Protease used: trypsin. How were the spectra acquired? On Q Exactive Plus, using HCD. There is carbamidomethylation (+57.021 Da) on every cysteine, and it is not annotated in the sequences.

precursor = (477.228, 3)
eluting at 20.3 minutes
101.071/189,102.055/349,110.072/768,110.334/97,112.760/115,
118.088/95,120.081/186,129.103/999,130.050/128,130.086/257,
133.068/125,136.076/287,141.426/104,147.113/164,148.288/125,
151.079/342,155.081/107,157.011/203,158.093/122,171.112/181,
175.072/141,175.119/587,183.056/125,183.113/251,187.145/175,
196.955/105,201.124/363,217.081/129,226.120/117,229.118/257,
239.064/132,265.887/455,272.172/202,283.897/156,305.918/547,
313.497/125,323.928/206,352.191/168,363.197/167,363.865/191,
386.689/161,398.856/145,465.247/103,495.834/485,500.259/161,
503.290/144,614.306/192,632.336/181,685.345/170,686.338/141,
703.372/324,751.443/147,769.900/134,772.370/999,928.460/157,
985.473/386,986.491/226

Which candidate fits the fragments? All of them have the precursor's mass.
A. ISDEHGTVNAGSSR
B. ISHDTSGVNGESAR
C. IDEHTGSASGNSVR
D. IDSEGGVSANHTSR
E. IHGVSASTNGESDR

D - IDSEGGVSANHTSR. Series b and y, matched ions: 3 for A, 2 for B, 2 for C, 10 for D and 1 for E.

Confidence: 0.99
Peak labels:
- y7, 772.37
- H immonium, 110.07
- y1, 175.12
- y10, 985.47
- a2, 201.12
- E immonium, 102.06
- b2, 229.12
- y5, 614.31
- y6, 685.35
- y3, 363.20
- y4, 500.26
- y7²⁺, 386.69
- y9, 928.46
- y1-NH3, 158.09